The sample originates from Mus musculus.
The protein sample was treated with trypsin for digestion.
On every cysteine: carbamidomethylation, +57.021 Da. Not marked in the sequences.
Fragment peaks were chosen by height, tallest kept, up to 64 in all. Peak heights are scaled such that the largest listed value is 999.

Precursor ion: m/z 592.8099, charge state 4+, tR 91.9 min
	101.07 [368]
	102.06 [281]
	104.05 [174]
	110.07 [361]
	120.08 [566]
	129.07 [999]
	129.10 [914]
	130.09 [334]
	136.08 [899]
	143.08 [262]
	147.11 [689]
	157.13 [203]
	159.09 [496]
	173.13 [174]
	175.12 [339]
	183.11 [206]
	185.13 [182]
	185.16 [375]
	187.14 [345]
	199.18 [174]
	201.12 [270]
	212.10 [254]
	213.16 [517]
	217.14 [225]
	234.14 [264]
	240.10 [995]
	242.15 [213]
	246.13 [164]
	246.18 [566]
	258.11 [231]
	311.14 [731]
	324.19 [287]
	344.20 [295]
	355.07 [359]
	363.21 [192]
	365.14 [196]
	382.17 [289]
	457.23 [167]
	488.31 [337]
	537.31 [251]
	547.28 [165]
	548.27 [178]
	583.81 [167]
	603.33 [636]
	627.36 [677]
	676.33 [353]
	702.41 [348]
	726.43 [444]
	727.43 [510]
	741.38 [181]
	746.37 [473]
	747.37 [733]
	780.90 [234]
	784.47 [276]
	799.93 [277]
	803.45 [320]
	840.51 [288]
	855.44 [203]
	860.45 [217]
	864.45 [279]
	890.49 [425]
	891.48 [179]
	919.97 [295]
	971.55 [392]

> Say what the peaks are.
147.11 -> y1, 246.18 -> y2, 488.31 -> y4, 603.33 -> y5, 702.41 -> y6, 803.45 -> y7, 890.49 -> y8, 799.93 -> y14²⁺, 864.45 -> y15²⁺, 258.11 -> b2, 741.38 -> b20³⁺, 129.10 -> y1-H2O, 130.09 -> y1-NH3, 855.44 -> y15-H2O²⁺, 919.97 -> y16-NH3²⁺, 240.10 -> b2-H2O, 311.14 -> b3-H2O, 382.17 -> b4-H2O, 102.06 -> a1, 457.23 -> internal-VDLE, 101.07 -> immonium Q, 110.07 -> immonium H

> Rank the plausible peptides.
EQAALQEGHKLCLSTVDLEVK (prob. 99%)